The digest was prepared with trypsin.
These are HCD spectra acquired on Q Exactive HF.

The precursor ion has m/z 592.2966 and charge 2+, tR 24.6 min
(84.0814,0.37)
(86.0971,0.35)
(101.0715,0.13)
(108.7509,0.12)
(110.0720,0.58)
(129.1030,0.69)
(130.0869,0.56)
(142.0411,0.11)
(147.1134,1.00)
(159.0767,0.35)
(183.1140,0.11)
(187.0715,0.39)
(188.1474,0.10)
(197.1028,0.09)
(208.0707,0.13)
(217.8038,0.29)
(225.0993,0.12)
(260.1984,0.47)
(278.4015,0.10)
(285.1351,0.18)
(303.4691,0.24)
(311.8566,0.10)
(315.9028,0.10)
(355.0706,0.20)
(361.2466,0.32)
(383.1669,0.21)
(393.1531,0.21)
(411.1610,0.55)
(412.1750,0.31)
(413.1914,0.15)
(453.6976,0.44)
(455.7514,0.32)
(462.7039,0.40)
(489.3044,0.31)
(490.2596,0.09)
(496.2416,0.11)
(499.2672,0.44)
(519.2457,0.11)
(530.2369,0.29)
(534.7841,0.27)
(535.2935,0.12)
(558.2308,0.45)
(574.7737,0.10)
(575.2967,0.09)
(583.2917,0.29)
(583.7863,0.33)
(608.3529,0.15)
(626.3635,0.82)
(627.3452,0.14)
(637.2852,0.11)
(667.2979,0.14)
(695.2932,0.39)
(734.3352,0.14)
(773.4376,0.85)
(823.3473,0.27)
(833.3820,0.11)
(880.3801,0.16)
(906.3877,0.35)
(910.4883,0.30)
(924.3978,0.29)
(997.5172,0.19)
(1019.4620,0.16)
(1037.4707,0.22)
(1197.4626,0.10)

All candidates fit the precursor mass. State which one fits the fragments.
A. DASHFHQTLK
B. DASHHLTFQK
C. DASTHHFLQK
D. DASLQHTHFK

DASHFHQTLK (A). Matched b and y ions stand at 21 for A, 11 for B, 9 for C and 9 for D.

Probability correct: 0.99
Ions assigned: 147.1134 (y1 +K) | 260.1984 (y2 +L) | 361.2466 (y3 +T) | 489.3044 (y4 +Q) | 626.3635 (y5 +H) | 773.4376 (y6 +F) | 910.4883 (y7 +H) | 455.7514 (y7(2+)) | 997.5172 (y8 +S) | 499.2672 (y8(2+)) | 534.7841 (y9(2+) +A) | 187.0715 (b2 +DA) | 411.1610 (b4 +SH) | 558.2308 (b5 +F) | 695.2932 (b6 +H) | 823.3473 (b7 +Q) | 412.1750 (b7(2+)) | 924.3978 (b8 +T) | 462.7039 (b8(2+)) | 1037.4707 (b9 +L) | 519.2457 (b9(2+)) | 129.1030 (y1-H2O) | 130.0869 (y1-NH3) | 608.3529 (y5-H2O) | 490.2596 (y8-H2O(2+)) | 393.1531 (b4-H2O) | 906.3877 (b8-H2O) | 453.6976 (b8-H2O(2+)) | 1019.4620 (b9-H2O) | 159.0767 (a2) | 383.1669 (a4) | 530.2369 (a5) | 667.2979 (a6) | 583.2917 (p-H2O(2+)) | 583.7863 (p-NH3(2+)) | 197.1028 (internal SH-CO) | 225.0993 (internal SH) | 285.1351 (internal HF) | 413.1914 (internal FHQ) | 84.0814 (immonium K-NH3) | 86.0971 (immonium L/I) | 101.0715 (immonium Q) | 110.0720 (immonium H)